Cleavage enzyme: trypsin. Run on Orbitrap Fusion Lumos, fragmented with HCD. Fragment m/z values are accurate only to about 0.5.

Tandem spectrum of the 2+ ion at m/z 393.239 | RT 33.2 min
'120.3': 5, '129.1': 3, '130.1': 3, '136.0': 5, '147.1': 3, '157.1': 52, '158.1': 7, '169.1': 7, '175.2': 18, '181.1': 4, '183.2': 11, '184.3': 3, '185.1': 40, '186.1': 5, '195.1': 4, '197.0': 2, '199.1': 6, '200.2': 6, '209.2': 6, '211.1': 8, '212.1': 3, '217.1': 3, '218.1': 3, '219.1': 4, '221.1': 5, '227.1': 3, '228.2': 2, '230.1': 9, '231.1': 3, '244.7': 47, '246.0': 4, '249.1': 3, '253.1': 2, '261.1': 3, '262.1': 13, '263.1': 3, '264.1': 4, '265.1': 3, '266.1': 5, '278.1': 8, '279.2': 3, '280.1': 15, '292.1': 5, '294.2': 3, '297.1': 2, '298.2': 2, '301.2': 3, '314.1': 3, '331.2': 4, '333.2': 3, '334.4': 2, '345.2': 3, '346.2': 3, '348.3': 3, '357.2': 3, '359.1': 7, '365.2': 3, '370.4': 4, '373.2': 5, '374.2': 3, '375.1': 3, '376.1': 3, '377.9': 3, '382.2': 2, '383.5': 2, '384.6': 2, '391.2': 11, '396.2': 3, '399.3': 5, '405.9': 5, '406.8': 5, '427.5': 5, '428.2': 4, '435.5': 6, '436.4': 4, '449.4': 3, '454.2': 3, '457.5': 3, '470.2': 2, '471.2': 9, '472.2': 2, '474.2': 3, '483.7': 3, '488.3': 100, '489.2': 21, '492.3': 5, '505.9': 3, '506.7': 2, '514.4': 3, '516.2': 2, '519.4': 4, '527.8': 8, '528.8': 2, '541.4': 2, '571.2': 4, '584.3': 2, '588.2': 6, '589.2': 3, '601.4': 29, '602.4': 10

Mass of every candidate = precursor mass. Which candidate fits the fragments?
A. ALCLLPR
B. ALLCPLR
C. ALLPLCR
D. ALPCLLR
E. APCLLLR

ALLPLCR, option C.

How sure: 99%
Matched peaks:
- 488.3: y4
- 157.1: a2 or y1-H2O
- 244.7: y4^2
- 185.1: b2
- 601.4: y5
- 489.2: y4 13C
- 175.2: y1
- 280.1: b3-H2O
- 391.2: y3
- 602.4: y5 13C
- 471.2: y4-NH3
- 278.1: y2
- 298.2: b3
- 472.2: y4-NH3 13C